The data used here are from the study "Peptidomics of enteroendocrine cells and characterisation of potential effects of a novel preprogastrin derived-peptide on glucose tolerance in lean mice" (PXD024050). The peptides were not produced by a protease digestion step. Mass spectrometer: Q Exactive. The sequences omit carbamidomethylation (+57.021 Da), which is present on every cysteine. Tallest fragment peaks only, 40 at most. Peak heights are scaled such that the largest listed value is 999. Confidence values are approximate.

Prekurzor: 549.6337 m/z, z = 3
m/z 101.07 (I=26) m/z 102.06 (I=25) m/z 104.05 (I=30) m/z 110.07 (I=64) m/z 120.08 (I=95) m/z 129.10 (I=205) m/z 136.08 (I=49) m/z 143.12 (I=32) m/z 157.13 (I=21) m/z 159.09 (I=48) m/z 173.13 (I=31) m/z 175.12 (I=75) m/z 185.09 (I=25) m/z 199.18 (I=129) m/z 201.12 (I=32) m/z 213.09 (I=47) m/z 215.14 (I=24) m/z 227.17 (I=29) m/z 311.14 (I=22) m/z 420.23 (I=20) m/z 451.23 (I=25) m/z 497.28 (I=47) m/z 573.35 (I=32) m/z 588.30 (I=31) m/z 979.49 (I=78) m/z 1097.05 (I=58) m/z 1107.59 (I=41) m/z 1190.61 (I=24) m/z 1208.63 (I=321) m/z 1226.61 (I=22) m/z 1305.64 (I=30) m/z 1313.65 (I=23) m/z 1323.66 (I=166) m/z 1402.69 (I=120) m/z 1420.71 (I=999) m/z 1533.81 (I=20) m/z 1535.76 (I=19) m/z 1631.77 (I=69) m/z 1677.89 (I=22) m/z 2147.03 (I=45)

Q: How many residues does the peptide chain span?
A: 14 residues in total.

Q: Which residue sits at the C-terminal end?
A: Arginine (R)

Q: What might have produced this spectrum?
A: LLPDTKAYGDRIER
Assignment confidence: high, 99%

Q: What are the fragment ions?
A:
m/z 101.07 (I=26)[?] m/z 102.06 (I=25)[immonium E] m/z 104.05 (I=30)[?] m/z 110.07 (I=64)[?] m/z 120.08 (I=95)[?] m/z 129.10 (I=205)[?] m/z 136.08 (I=49)[immonium Y] m/z 143.12 (I=32)[?] m/z 157.13 (I=21)[?] m/z 159.09 (I=48)[?] m/z 173.13 (I=31)[?] m/z 175.12 (I=75)[y_1] m/z 185.09 (I=25)[internal PD-CO] m/z 199.18 (I=129)[a_2] m/z 201.12 (I=32)[?] m/z 213.09 (I=47)[internal PD] m/z 215.14 (I=24)[?] m/z 227.17 (I=29)[b_2] m/z 311.14 (I=22)[?] m/z 420.23 (I=20)[?] m/z 451.23 (I=25)[?] m/z 497.28 (I=47)[?] m/z 573.35 (I=32)[y_4] m/z 588.30 (I=31)[?] m/z 979.49 (I=78)[y_8] m/z 1097.05 (I=58)[?] m/z 1107.59 (I=41)[y_9] m/z 1190.61 (I=24)[?] m/z 1208.63 (I=321)[y_10] m/z 1226.61 (I=22)[?] m/z 1305.64 (I=30)[?] m/z 1313.65 (I=23)[?] m/z 1323.66 (I=166)[y_11] m/z 1402.69 (I=120)[y_12-H2O] m/z 1420.71 (I=999)[y_12] m/z 1533.81 (I=20)[y_13] m/z 1535.76 (I=19)[?] m/z 1631.77 (I=69)[?] m/z 1677.89 (I=22)[?] m/z 2147.03 (I=45)[?]

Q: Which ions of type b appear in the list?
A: b2.